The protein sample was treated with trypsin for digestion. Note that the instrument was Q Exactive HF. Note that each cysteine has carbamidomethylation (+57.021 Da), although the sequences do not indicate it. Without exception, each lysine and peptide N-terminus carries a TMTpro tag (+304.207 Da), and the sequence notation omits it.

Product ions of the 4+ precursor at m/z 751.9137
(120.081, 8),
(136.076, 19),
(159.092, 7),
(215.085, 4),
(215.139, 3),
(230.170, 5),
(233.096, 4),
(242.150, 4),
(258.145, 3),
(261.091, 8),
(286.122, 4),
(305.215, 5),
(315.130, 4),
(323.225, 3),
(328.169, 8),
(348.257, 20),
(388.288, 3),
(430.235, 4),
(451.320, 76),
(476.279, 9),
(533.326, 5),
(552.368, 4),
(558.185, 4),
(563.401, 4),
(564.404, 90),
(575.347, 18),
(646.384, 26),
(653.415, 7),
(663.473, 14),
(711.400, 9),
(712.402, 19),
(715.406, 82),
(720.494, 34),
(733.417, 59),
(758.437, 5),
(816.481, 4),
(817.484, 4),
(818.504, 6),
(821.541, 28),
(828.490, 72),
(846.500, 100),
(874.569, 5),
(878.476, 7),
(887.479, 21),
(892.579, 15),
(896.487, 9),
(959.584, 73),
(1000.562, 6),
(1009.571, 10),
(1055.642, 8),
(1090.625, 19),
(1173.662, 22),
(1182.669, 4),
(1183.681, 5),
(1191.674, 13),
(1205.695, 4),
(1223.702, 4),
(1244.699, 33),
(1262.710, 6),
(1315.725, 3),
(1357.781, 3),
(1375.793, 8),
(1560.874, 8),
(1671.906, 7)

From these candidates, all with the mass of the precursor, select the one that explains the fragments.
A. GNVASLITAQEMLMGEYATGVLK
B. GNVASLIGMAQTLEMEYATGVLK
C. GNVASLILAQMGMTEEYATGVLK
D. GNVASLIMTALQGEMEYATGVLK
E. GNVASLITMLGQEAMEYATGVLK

The answer is D. b and y ions with a match: 13 for A, 15 for B, 13 for C, 19 for D and 15 for E.

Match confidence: 0.99
Peak identities: 846.500 [b6], 564.404 [y2], 715.406 [b5-H2O], 451.320 [y1], 959.584 [b7], 828.490 [b6-H2O], 733.417 [b5], 720.494 [y4], 1244.699 [b10-H2O], 821.541 [y5], 646.384 [b4], 1173.662 [b9-H2O], 136.076 [immonium Y], 1090.625 [b8], 575.347 [b3], 892.579 [y6], 663.473 [y3], 1191.674 [b9], 476.279 [b2], 1560.874 [b13], 1055.642 [y7], 261.091 [internal-EM], 1375.793 [b11], 1671.906 [b14-H2O], 1262.710 [b10], 818.504 [a6], 305.215 [tag ion], 874.569 [y6-H2O], 215.085 [internal-MT-H2O], 233.096 [internal-MT], 242.150 [internal-LQ], 315.130 [internal-QGE], 258.145 [internal-VAS], 1315.725 [y9], 1357.781 [b11-H2O]